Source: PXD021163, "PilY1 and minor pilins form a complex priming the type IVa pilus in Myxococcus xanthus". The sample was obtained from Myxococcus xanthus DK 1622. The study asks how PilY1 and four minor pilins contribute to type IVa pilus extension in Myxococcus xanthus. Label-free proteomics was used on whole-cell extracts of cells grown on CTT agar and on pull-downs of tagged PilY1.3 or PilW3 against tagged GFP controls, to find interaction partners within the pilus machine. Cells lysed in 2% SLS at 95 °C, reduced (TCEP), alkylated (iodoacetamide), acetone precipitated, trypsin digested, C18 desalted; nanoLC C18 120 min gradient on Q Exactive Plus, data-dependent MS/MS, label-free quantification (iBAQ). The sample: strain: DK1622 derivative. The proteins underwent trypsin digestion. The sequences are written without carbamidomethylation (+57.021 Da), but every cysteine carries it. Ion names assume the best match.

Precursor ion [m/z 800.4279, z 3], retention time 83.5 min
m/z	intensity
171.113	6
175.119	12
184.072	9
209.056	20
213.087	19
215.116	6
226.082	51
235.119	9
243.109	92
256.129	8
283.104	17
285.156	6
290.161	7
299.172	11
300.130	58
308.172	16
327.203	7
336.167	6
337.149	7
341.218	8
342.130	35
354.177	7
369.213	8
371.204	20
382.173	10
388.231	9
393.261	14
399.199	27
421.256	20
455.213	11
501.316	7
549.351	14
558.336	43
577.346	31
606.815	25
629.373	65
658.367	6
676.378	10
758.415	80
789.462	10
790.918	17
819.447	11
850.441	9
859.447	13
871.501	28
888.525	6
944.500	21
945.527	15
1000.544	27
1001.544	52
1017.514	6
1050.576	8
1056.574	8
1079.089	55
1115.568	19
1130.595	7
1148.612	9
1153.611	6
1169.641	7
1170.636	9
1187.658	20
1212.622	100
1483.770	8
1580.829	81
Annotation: 175.119: y1 +R, 388.231: y3 +NV, 501.316: y4 +L, 558.336: y5 +G, 629.373: y6 +A, 758.415: y7 +E, 871.501: y8 +I, 1000.544: y9 +E, 1115.568: y10 +D, 1212.622: y11 +P, 606.815: y11^2+, 1483.770: y14 +GTI, 1580.829: y15 +P, 790.918: y15^2+, 859.447: y16^2+ +H, 944.500: y18^2+ +GL, 1050.576: y20^2+ +VI, 1079.089: y21^2+ +G, 243.109: b2 +NQ, 300.130: b3 +G, 399.199: b4 +V, 819.447: b8, 1187.658: b12, 371.204: y3-17, 850.441: y16-18^2+, 226.082: b2-17, 283.104: b3-17, 382.173: b4-17, 1169.641: b12-18, 1170.636: b12-17, 215.116: a2, 171.113: int IG, 213.087: int PD, 235.119: int HP, 256.129: int PGT, 285.156: int QGV, 308.172: int GLH, 327.203: int LNV, 342.130: int PDE, 369.213: int PGTI, 421.256: int IGLH, 455.213: int IPDE
Top hit: NQGVIGLHPGTIPDEIEAGLNVR 99%
Formula: C104H171N31O34; Calculated mass: 2398.2605 Da; Share of listed intensity explained: 80%; Source protein: Cyclic nucleotide-binding domain protein (MXAN_6248, Q1CYZ6); Neutral mass: 2398.262 Da; Stretches of unproven order: N1-Q2, G6-L7, G10-I12, N21-V22